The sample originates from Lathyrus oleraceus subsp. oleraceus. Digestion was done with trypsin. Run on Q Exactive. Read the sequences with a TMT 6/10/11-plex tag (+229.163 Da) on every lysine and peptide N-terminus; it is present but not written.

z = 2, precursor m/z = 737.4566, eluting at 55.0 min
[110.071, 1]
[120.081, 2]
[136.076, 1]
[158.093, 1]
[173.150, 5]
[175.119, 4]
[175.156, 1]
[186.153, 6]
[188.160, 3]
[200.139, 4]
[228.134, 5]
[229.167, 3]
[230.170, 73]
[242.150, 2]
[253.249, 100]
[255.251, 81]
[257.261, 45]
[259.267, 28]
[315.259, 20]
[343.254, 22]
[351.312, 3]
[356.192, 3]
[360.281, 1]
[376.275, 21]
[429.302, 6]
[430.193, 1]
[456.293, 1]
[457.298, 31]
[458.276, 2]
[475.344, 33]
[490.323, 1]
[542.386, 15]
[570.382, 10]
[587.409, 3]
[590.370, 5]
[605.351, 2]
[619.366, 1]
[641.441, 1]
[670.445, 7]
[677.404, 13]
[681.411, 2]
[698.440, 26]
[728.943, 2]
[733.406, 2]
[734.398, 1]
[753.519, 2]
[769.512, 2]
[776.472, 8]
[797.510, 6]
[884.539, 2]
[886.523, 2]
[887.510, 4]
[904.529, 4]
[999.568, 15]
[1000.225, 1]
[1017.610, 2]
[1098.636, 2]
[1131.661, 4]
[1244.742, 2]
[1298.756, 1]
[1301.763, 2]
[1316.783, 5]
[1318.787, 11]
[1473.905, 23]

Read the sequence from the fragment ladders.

The precursor has m/z 737.4566 and charge 2+, which gives a neutral mass of 1472.899 Da.

The y series is read from the C-terminus and starts from water plus a proton (19.018):
y1 376.275: +357.257 = K(+229.16)
y2 475.344: +99.069 = V
y3 590.370: +115.026 = D
y4 677.404: +87.034 = S
y5 776.472: +99.068 = V
y6 904.529: +128.057 = Q
y7 1017.610: +113.081 = L/I
y8 1131.661: +114.051 = N
Step from the final y ion to the whole peptide (MH+): 342.24 = L/I with the terminal +229.16

b ions in order from the N-terminus, measured from a proton (1.007):
b1 343.254: +342.247 = L/I with the terminal +229.16
b2 457.298: +114.044 = N
b3 570.382: +113.084 = L/I
b4 698.440: +128.058 = Q
b5 797.510: +99.070 = V
b6 884.539: +87.029 = S
b7 999.568: +115.029 = D
b8 1098.636: +99.068 = V
Last b ion to whole peptide (MH+, less water): 357.26 = K(+229.16)

With a calculated mass of 1472.897 Da, LNIQVSDVK is the matched peptide. Note that the steps do not separate L from I.

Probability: 99%
Annotated peaks:
- y1, 376.275
- y2, 475.344
- y3, 590.370
- y4, 677.404
- y5, 776.472
- y6, 904.529
- y7, 1017.610
- y8, 1131.661
- b1, 343.254
- b2, 457.298
- b3, 570.382
- b4, 698.440
- b5, 797.510
- b6, 884.539
- b7, 999.568
- b8, 1098.636
- y6-18, 886.523
- y6-17, 887.510
- b4-17, 681.411
- a1, 315.259
- a2, 429.302
- a3, 542.386
- a4, 670.445
- a5, 769.512
- precursor-17^2+, 728.943
- precursor, 1473.905
- NIQ internal, 356.192
- QVSD internal, 430.193
- cleaved tag, 230.170